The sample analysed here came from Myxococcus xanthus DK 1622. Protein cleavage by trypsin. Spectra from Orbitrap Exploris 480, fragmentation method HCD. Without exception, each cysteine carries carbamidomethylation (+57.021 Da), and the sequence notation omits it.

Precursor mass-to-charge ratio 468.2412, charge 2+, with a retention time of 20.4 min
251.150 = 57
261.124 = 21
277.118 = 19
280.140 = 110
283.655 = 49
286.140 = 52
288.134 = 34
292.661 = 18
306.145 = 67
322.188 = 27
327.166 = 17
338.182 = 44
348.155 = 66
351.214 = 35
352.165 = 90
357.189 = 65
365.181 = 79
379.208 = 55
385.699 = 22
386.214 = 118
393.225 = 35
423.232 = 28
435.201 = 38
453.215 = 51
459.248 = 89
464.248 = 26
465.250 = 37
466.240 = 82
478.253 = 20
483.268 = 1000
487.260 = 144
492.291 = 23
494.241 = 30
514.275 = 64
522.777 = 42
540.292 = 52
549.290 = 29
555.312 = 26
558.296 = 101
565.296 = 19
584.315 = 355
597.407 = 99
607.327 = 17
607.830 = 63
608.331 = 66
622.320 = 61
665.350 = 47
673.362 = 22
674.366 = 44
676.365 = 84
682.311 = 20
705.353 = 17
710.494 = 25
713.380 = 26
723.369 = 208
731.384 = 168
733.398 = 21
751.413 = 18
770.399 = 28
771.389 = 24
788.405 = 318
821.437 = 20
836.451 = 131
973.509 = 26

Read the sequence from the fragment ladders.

Given a precursor m/z of 468.2412 and a charge of 2+, the neutral mass equals 934.468 Da.

From the C-terminus, the y series, with water plus one proton (19.018) as its origin:
y? 386.214: +367.196 = an unresolved gap
y? 483.268: +97.054 = P
y? 584.315: +101.047 = T
y? 731.384: +147.069 = F
y? 788.405: +57.021 = G
Last y ion to whole peptide (MH+): 147.07 = F

b ions in order from the N-terminus, measured from a proton (1.007):
b? 352.165: +351.158 = an unresolved gap
b? 453.215: +101.050 = T

Result: FGFTP(367.196 Da), incomplete where a mass is shown.

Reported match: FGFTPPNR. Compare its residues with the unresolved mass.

PNR weighs 367.197, for the gap of 367.196.
Whole peptide: calculated 934.466 Da, measured 934.468.

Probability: 99%
Fragment matches: y3+ +PNR = 386.214, y4+ +P = 483.268, y5+ +T = 584.315, y5++ = 292.661, y6+ +F = 731.384, y7+ +G = 788.405, b3+ +FGF = 352.165, b4+ +T = 453.215, y4-NH3+ = 466.240, y5-H2O++ = 283.655, y6-H2O+ = 713.380, y6-H2O++ = 357.189, y7-H2O+ = 770.399, y7-H2O++ = 385.699, b4-H2O+ = 435.201, internal GFT-H2O = 288.134, internal GFT = 306.145